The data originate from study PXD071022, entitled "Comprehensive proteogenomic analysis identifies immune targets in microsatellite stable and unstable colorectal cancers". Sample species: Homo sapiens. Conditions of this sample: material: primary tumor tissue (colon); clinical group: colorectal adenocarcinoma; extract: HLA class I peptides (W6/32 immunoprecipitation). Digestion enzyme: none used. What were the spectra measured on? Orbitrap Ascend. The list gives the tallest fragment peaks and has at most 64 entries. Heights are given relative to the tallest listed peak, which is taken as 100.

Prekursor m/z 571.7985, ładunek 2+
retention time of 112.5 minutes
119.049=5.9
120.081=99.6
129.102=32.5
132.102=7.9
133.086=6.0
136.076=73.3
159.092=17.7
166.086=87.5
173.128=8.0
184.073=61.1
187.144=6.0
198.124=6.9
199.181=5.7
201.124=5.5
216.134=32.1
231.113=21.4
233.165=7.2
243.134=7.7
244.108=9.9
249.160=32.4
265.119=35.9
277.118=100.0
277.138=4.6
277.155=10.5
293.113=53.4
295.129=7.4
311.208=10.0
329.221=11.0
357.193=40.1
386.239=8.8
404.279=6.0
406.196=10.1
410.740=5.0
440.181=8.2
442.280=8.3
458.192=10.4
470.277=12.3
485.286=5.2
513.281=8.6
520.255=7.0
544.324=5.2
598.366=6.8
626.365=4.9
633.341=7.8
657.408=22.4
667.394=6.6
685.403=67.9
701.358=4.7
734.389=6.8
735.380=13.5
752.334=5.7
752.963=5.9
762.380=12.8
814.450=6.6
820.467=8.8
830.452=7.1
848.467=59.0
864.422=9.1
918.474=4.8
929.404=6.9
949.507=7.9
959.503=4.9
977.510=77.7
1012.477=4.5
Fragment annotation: {"166.086": "y1", "295.129": "y2", "458.192": "y3", "216.134": "b2", "329.221": "b3", "386.239": "b4", "685.403": "b6", "848.467": "b7", "977.510": "b8", "277.118": "y2-H2O", "440.181": "y3-H2O", "198.124": "b2-H2O", "311.208": "b3-H2O", "667.394": "b6-H2O", "830.452": "b7-H2O", "959.503": "b8-H2O", "657.408": "a6", "820.467": "a7", "244.108": "internal GW", "249.160": "internal IY-CO", "265.119": "internal YE-CO", "277.155": "internal IY", "293.113": "internal YE", "357.193": "internal LGW", "406.196": "internal IYE", "470.277": "internal LGWI", "485.286": "internal KLGW", "520.255": "internal GWIY", "120.081": "immonium F", "136.076": "immonium Y", "159.092": "immonium W"}
Interpretation: SKLGWIYEF
Estimated confidence: 99%
PTMs: none; Formula: C57H79N11O14; Calculated monoisotopic mass: 1141.5808 Da; Mass error: +1.4 ppm; Bonds covered: 6 of 8; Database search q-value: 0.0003; Protein's organism: Homo sapiens; Measured neutral mass: 1141.582 Da